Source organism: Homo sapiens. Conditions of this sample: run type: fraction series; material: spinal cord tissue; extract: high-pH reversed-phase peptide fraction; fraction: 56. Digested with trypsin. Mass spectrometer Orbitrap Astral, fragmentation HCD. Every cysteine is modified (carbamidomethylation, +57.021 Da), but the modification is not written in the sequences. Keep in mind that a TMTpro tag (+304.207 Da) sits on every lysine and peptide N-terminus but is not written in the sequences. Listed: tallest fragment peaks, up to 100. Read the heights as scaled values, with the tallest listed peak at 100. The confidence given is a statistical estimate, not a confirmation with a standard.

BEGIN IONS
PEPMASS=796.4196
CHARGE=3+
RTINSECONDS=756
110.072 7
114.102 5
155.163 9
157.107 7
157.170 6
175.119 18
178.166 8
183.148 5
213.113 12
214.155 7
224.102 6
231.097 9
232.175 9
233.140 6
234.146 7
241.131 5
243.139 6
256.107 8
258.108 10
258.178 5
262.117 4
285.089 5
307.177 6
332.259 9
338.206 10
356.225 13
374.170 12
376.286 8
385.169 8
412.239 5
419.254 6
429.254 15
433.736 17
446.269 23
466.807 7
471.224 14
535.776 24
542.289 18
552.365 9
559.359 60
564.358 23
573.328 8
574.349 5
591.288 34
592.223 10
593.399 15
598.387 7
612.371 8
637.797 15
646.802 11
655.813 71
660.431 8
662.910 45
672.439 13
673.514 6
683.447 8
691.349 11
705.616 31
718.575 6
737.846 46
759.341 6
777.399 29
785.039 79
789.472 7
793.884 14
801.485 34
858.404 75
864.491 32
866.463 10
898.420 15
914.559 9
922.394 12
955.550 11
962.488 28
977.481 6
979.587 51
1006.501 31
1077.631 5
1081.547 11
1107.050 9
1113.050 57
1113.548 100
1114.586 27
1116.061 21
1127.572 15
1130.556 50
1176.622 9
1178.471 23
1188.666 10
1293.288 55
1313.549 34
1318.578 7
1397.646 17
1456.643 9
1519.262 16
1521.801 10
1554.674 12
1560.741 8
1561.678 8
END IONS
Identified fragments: y_1-H2O (157.107), y_1 (175.119), y_4-NH3 (429.254), b_4++ (433.736), y_4 (446.269), y_5 (559.359), b_2-NH3 (573.328), b_7++ (591.288), b_8-H2O++ (646.802), b_8++ (655.813), y_6 (672.439), b_10++ (793.884), y_7 (801.485), b_11++ (858.404), b_4 (866.463), y_8 (914.559), b_13-H2O++ (962.488), y_9 (1077.631), b_16++ (1107.050), y_10-H2O (1188.666), b_9-NH3 (1456.643), y_13 (1521.801)
Suggested sequence: REFEGEEEYLEILGITR, confident
PTMs: only the fixed ones
Error: +1.2 ppm
Cleavages seen: 9 of 16
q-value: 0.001
Species: Homo sapiens
Precursor neutral mass: 2386.237 Da
Cleavage: one end was not made by the enzyme
Stretches of unproven order: R1-E4, G5-E7, G14-T16